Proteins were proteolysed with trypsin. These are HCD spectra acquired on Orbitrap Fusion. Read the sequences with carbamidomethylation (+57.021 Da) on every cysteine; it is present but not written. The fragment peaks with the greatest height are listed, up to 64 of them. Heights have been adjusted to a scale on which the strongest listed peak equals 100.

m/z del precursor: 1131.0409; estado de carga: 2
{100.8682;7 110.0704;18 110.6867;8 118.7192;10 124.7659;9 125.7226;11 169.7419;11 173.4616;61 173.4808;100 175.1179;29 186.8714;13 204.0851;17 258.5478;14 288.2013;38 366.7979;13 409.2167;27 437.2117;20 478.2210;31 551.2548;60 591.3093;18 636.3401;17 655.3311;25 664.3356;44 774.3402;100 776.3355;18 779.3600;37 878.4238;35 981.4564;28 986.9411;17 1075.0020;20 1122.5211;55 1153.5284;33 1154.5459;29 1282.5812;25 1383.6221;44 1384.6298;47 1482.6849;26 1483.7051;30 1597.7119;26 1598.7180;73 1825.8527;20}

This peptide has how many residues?
20 residues in total.

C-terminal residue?
Arginine, written R.

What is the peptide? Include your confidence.
LGEHNIDVTEGTEQFISSER
Reliability: near certain, 99%

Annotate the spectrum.
175.1179: y1 +R, 478.2210: y4 +SSE, 591.3093: y5 +I, 1153.5284: y10, 1282.5812: y11 +E, 1383.6221: y12 +T, 1482.6849: y13 +V, 1597.7119: y14 +D, 981.4564: y17++ +HNI, 437.2117: b4, 551.2548: b5 +N, 664.3356: b6 +I, 779.3600: b7 +D, 878.4238: b8 +V, 409.2167: a4, 636.3401: a6, 1122.5211: precursor-NH3++, 110.0704: Imm-H, 1384.6298: y12 isotope

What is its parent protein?
trypsin (H4Q32_017606, A0ABQ8LX86), residues 421 to 440 (not unique: other genes encoding it, 1).

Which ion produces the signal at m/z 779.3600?
Peak at m/z 779.3600, assigned b7: the first 7 residues (LGEHNID), charge 1+.